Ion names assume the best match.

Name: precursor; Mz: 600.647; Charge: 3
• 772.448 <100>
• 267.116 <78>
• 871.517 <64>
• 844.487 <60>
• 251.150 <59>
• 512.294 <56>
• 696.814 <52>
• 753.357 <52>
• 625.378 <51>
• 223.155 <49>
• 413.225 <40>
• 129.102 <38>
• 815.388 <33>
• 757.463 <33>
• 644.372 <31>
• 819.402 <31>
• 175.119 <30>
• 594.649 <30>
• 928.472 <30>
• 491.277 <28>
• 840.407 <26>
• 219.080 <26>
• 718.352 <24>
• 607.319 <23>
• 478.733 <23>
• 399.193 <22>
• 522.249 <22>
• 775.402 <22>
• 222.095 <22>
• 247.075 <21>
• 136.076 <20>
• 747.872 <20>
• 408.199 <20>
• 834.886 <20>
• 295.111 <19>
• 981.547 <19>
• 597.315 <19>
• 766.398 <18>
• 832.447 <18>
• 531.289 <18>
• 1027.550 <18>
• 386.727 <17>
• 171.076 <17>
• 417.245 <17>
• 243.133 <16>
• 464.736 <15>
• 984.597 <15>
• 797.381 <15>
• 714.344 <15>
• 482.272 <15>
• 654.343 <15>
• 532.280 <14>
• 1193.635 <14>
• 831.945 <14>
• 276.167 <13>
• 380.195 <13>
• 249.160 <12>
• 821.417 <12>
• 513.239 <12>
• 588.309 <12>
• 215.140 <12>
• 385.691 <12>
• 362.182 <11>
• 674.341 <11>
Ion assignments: y1 (175.119), a2 (223.155), b2 (251.150), b3-H2O (362.182), b3 (380.195), b8 2+ (478.733), y8-H2O 2+ (482.272), y8 2+ (491.277), b9-H2O 2+ (513.239), b9 2+ (522.249), y4 (531.289), y10-H2O 2+ (588.309), parent-H2O 3+ (594.649), y10 2+ (597.315), b5 (607.319), y5 (644.372), y11 2+ (654.343), b13-H2O 2+ (747.872), y6 (757.463), y13-H2O 2+ (766.398), y13 2+ (775.402), b7 (819.402), y14 2+ (831.945), y14 2+ 13C (832.447), y7 (844.487), y8 (981.547), y10 (1193.635)
Candidate: HLEINPDHSIIENLR (good)
Calculated monoisotopic mass: 1798.9326 Da
Matched intensity: 39%
Bonds covered: 11 of 14
Protein: Heat shock protein 83 (PSYICH_LOCUS6108, A0A9P0GD21)
Position in protein: 620-634
Protein's organism: Psylliodes chrysocephalus
Measured neutral mass: 1798.919 Da
Stretches of unproven order: P6-D7, E12-L14

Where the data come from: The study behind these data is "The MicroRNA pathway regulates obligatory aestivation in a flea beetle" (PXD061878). Species: Psylliodes chrysocephalus. Sample conditions: material: whole body, adult females (pool of 4). Digest: trypsin. Fragmentation was carried out by HCD, with Q Exactive as the instrument.